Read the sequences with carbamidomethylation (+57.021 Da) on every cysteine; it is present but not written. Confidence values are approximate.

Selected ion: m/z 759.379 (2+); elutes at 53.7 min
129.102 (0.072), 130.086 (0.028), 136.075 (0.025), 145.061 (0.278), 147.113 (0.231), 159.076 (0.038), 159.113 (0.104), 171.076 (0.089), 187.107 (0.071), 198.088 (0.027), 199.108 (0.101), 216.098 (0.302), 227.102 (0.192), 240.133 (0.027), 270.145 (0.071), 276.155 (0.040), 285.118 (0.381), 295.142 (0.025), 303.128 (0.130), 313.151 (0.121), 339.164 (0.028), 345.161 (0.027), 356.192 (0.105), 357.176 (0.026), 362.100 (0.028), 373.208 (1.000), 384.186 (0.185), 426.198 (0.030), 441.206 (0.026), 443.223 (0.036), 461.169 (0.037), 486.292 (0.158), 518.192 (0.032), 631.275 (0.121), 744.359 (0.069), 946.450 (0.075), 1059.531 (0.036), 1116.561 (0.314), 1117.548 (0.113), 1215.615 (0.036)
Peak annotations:
129.102 → y1-H2O
130.086 → y1-NH3
145.061 → b2
147.113 → y1
159.076 → internal AS
159.113 → internal SV-CO
187.107 → internal SV
198.088 → b3-H2O
199.108 → internal PE-CO
216.098 → b3
227.102 → internal PE
276.155 → y2
285.118 → b4-H2O
303.128 → b4
362.100 → internal DDM
373.208 → y3
384.186 → b5-H2O
441.206 → b6-H2O
461.169 → internal DDMV
486.292 → y4
946.450 → y8
1059.531 → y9
1116.561 → y10
1215.615 → y11
Sequences that fit:
* SGASVGIDDMVIPEK	confident, 99%
Calculated monoisotopic mass: 1516.7443 Da
Matched intensity: 80%
Bonds covered: 10 of 14
Protein: DNA-directed RNA polymerase subunit beta' (rpoC, P0A8T8)
Location: 635-649
Organism: Escherichia coli

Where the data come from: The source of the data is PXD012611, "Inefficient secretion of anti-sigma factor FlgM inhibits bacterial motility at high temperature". The specimen is from Escherichia coli. Recorded for this sample: run type: fraction series; material: cells; pool: peptides of all growth temperatures (37°C and 42°C); extract: high pH reversed-phase peptide fraction. Enzyme used for proteolysis: trypsin. The peptides were measured on Q Exactive.